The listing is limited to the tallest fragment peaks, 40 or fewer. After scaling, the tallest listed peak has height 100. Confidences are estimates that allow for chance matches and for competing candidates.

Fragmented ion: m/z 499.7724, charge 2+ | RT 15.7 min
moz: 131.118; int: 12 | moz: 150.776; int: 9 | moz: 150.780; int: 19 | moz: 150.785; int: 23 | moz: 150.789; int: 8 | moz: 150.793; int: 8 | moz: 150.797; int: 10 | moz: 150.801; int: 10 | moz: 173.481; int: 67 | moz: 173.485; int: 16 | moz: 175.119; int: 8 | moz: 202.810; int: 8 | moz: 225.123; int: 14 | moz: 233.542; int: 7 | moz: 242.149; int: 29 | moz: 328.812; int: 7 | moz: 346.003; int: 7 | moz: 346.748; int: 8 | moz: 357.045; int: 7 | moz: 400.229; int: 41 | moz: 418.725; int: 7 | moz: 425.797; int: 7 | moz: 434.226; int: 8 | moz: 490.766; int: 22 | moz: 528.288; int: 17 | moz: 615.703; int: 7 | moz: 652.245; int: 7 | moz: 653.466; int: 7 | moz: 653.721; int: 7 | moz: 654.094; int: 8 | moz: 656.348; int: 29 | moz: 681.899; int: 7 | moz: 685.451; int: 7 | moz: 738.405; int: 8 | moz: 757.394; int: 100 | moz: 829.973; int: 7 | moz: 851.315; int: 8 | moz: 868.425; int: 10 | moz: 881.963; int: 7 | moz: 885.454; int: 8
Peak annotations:
y1 175.119
b2-NH3 225.123
b2 242.149
y3 400.229
y7-H2O++ 434.226
precursor-H2O++ 490.766
y4 528.288
y5 656.348
y6 757.394
y7-NH3 868.425
y7 885.454
Proposed peptides:
- LQTQQPQR	0.99
Modified residues: none | Elemental formula: C41H71N15O14 | Intensity explained: 47% | Protein match: MYND-type domain-containing protein (CHLRE_16g694202v5, A0A2K3CSB4) | Position in protein: 41-48 | Stretches of unproven order: P6-Q7

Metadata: Sample species: Chlamydomonas reinhardtii. Soluble mating secretome separated by SDS-PAGE, gel slices in-gel digested with trypsin; nanoUPLC C18 reversed-phase, 3-35% acetonitrile gradient, Orbitrap Fusion DDA; Mascot search. The sample: material: soluble secretome of mating gametes; extract: SDS-PAGE gel slice, tryptic digest. For digestion, trypsin was used. Fragmentation was carried out by HCD, with Orbitrap Fusion as the instrument.